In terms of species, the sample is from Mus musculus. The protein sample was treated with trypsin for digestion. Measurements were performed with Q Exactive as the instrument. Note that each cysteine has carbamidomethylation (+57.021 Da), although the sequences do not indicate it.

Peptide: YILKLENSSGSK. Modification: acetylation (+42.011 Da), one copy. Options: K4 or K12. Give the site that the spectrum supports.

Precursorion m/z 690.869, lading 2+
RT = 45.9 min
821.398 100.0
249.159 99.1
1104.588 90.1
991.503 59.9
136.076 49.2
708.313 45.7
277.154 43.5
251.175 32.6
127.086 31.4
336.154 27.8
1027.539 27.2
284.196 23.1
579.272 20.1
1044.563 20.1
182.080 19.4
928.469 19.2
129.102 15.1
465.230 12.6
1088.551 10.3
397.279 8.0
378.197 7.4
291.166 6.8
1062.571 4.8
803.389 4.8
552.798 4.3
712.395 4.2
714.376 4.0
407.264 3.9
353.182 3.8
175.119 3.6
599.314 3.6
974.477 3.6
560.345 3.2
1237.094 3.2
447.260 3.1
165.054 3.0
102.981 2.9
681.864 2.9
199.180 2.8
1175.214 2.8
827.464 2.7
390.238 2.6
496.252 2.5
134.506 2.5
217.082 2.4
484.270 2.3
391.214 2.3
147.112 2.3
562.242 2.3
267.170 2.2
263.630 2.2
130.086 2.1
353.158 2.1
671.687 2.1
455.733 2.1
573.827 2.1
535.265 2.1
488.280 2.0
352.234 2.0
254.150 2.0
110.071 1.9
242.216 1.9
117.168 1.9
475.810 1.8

The modification is assigned to K4: YILK[+42.0106]LENSSGSK. Looking at y6 at 579.272, y7 at 708.313 and y8 at 821.398, the match is with K4, not with K12.

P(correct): 99%
Peak annotations:
| m/z | ion |
|---|---|
| 147.112 | y1 |
| 291.166 | y3 |
| 378.197 | y4 |
| 465.230 | y5 |
| 579.272 | y6 |
| 708.313 | y7 |
| 821.398 | y8 |
| 991.503 | y9 |
| 496.252 | y9 2+ |
| 1104.588 | y10 |
| 552.798 | y10 2+ |
| 277.154 | b2 |
| 390.238 | b3 |
| 560.345 | b4 |
| 129.102 | y1-H2O |
| 130.086 | y1-NH3 |
| 562.242 | y6-NH3 |
| 803.389 | y8-H2O |
| 974.477 | y9-NH3 |
| 249.159 | a2 |
| 681.864 | precursor-H2O 2+ |
| 284.196 | int LK[+42.0106] |
| 397.279 | int ILK[+42.0106] |
| 136.076 | imm. Y |